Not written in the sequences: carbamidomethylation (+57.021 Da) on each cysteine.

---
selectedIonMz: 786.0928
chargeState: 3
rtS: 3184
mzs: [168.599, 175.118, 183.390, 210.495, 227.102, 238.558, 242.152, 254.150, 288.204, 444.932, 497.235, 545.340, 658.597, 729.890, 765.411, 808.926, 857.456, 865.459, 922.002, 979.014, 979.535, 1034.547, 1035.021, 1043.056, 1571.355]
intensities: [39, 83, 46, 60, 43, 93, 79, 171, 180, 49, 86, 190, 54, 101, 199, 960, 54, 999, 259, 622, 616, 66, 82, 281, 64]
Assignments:
m/z 175.118: y1
m/z 242.152: internal LQ
m/z 254.150: b3-H2O
m/z 288.204: y2
m/z 497.235: b5-NH3
m/z 545.340: y4
m/z 729.890: y12^2+
m/z 765.411: y13^2+
m/z 808.926: y14^2+
m/z 865.459: y15^2+
m/z 922.002: y16^2+
m/z 979.014: y17^2+
m/z 1034.547: y18-NH3^2+
m/z 1035.021: b19^2+
m/z 1043.056: y18^2+
Possible identities:
1) ASLQNLLSASQAQLRDDKELR [secure]
Modifications: none
Precursor mass error: +2.5 ppm
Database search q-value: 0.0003
Organism: Rattus norvegicus
Observed mass: 2355.257 Da
Order not shown by the fragments: A1-L3, S10-D17, K18-E19

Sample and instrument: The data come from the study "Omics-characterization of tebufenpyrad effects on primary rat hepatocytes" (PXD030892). Sample origin: Rattus norvegicus. Conditions of this sample: treatment: vehicle (DMSO); dose: 0 µM (1% DMSO); time: 24 h. Protease for the digest: trypsin. Which instrument? Q Exactive.